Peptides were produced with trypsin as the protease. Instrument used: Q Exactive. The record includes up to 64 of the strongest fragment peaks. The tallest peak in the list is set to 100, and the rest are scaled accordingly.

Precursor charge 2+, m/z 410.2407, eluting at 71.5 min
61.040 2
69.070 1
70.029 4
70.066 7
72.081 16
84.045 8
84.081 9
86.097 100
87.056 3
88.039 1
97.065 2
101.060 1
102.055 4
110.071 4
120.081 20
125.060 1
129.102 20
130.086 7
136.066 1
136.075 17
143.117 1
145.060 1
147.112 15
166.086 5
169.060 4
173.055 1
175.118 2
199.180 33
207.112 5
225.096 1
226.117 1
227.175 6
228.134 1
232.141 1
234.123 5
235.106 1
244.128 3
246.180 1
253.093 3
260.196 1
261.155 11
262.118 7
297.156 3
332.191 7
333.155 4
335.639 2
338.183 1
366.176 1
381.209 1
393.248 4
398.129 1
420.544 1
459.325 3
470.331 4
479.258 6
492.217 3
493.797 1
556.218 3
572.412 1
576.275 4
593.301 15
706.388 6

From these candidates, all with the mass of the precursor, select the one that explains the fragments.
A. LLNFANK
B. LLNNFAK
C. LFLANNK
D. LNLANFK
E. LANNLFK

Option: A; peptide: LLNFANK.

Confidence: confident, 99%
Assigned peaks:
m/z 86.097: Imm-L/I
m/z 199.180: a2
m/z 129.102: y1-H2O
m/z 120.081: Imm-F
m/z 593.301: y5
m/z 147.112: y1
m/z 261.155: y2
m/z 84.081: Imm-K-NH3
m/z 130.086: y1-NH3
m/z 332.191: y3
m/z 262.118: internal NF
m/z 227.175: b2
m/z 706.388: y6
m/z 479.258: y4
m/z 234.123: internal NF-CO
m/z 333.155: internal NFA
m/z 576.275: y5-NH3
m/z 87.056: Imm-N
m/z 297.156: y5++
m/z 244.128: y2-NH3
m/z 228.134: internal LN